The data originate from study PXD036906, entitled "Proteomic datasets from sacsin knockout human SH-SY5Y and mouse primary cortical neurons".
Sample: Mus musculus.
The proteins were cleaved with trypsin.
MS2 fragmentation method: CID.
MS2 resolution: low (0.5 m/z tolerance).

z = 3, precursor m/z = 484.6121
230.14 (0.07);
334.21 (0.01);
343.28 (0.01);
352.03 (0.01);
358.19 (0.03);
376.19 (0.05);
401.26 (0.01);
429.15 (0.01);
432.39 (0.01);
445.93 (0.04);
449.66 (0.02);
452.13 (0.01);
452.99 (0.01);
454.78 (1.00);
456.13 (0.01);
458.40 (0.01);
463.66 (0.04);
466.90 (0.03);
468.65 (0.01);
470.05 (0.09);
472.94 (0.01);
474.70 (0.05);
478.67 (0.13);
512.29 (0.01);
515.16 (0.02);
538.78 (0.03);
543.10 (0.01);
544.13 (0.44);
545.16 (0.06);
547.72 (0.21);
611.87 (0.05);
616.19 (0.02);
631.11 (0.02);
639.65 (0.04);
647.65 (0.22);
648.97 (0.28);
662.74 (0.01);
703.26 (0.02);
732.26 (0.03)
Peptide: (+229.16)-QADSTSTRK(+229.16)
Certainty: very strong, 99%
Precursor mass error: -0.1 ppm
Bonds covered: 4 of 8
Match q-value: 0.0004
From protein: G protein-regulated inducer of neurite outgrowth 1 (Gprin1, Q3UNH4)
Precursor neutral mass: 1450.814 Da
Residues whose order the peaks leave open: A2-D3, S4-T5, S6-R8
Fragment matches: 376.19 y1; 454.78 y6^2; 547.72 y8^2; 544.13 b3; 732.26 b5; 515.16 y2-17; 478.67 precursor-18^3; 545.16 b3+i